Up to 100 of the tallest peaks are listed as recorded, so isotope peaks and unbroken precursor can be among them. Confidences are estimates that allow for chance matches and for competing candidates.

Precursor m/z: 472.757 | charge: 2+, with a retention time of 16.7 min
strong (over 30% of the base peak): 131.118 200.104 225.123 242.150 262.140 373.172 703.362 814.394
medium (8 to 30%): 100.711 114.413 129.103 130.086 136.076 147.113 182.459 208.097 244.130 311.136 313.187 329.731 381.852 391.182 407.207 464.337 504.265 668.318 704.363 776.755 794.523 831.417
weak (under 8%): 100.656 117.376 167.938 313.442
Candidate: LQAQLEDK
Posterior probability: 99%
Alternatives: none
PTMs: none; Calculated mass: 943.4975 Da; Explained intensity: 67%; Backbone bonds with an ion: 7 of 7; Source protein: Leucine-rich repeat-containing protein DDB_G0290503 isoform X1 (LOC106569441, A0ABM3CUI0); Taxon: Salmo salar
Peaks accounted for: 703.362 is y6, 242.150 is b2, 262.140 is y2, 225.123 is b2-NH3, 814.394 is y7-NH3, 200.104 is internal QA, 373.172 is y3-H2O, 504.265 is y4, 407.207 is y7-H2O(2+), 313.187 is b3, 704.363 is y6 13C, 129.103 is y1-H2O, 391.182 is y3, 130.086 is y1-NH3, 831.417 is y7, 244.130 is y2-H2O, 147.113 is y1

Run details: Sample organism: Salmo salar. Recorded for this sample: material: blood serum. Digest: trypsin. Instrument = Q Exactive; fragmentation = HCD.